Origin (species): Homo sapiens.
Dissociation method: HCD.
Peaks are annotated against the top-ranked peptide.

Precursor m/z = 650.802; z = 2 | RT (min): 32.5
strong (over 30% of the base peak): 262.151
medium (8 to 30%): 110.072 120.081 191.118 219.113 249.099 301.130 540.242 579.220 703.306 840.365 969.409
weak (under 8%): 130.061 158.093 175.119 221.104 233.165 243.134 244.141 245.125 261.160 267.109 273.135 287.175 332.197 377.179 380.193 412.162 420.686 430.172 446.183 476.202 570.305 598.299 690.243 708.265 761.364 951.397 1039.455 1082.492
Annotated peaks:
110.072,Imm-H
120.081,Imm-F
158.093,y1-NH3
175.119,y1
191.118,a2
219.113,b2
233.165,int FI-CO
243.134,int IE
244.141,y2-H2O
245.125,y2-NH3
249.099,int EH-H2O
261.160,int FI
262.151,y2
267.109,int EH
273.135,int HY-CO
301.130,int HY
332.197,b3
377.179,y3
380.193,int IEH
412.162,int EHY-H2O
420.686,y6 2+
430.172,int EHY
476.202,y7-H2O 2+
540.242,y4
570.305,a5
579.220,int HYYD
598.299,b5
703.306,y5
761.364,b6
840.365,y6
951.397,y7-H2O
969.409,y7
1039.455,b8
1082.492,y8
Proposed sequence: AFIEHYYDSR
Chance of being right: 0.99
Mods: none
Chemical formula: C60H81N15O18
Bonds covered: 8 of 9
Observed mass: 1299.589 Da